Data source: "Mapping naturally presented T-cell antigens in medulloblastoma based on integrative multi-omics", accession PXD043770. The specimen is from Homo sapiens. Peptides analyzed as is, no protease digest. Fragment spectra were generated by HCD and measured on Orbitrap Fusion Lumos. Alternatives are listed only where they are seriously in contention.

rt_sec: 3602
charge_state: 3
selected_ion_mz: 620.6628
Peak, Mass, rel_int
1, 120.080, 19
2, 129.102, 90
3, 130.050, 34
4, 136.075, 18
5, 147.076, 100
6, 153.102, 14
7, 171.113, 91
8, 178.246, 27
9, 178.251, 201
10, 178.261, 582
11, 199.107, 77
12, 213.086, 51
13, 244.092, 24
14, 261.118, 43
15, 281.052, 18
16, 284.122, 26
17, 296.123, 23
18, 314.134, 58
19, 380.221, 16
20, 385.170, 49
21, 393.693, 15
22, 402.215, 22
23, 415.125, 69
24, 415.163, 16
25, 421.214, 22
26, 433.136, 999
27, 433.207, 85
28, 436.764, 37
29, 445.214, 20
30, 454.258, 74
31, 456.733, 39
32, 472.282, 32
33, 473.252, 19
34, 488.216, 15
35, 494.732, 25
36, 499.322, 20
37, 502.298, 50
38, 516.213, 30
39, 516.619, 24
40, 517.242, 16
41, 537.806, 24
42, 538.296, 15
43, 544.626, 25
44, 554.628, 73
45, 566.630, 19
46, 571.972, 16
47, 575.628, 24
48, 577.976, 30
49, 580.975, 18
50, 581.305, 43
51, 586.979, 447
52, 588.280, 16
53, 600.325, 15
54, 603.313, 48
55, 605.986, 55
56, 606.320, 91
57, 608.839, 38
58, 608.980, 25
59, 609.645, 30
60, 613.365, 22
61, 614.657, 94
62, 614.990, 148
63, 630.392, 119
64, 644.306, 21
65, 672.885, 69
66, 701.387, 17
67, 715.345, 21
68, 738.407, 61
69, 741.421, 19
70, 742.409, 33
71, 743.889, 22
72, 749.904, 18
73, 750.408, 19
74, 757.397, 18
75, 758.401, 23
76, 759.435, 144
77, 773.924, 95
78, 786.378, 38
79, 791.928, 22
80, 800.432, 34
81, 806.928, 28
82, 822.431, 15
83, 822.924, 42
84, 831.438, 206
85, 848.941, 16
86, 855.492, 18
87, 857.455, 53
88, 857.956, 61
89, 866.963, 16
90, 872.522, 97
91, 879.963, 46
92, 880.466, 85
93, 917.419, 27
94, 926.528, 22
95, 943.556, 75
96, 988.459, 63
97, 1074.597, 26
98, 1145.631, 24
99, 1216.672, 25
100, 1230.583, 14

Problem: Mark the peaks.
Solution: y1 147.076, y2 261.118, y4 502.298, y5 630.392, y6 759.435, y6^2+ 380.221, y7 872.522, y7^2+ 436.764, y8 943.556, y8^2+ 472.282, y9 1074.597, y9^2+ 537.806, y10 1145.631, y11 1216.672, y11^2+ 608.839, y12^2+ 672.885, y13^2+ 738.407, y14^2+ 773.924, y15^2+ 831.438, y15^3+ 554.628, y16^2+ 879.963, y16^3+ 586.979, b2 199.107, b3 314.134, b4 385.170, b5 516.213, b6 644.306, b7 715.345, b8 786.378, b8^2+ 393.693, b9 917.419, b10 988.459, b10^2+ 494.732, b12 1230.583, b14^2+ 743.889, b15^2+ 800.432, b16^2+ 857.455, y1-NH3 130.050, y2-NH3 244.092, y5-NH3 613.365, y6-H2O 741.421, y6-NH3 742.409, y7-NH3 855.492, y8-NH3 926.528, y11-NH3^2+ 600.325, y15-H2O^2+ 822.431, y15-NH3^2+ 822.924, b3-H2O 296.123, b16-NH3^2+ 848.941, a2 171.113, a5 488.216, precursor-H2O^3+ 614.657, precursor-NH3^3+ 614.990, int(PD) 213.086, int(PDA) 284.122, int(AMKA) 402.215, int(PDAM) 415.163, int(MALE) 445.214, int(LEKK) 499.322, b16^2+ iso1 857.956, y16^2+ iso1 880.466

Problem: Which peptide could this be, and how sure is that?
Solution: TPDAMKAAMALEKKLNQ (firm, 99%)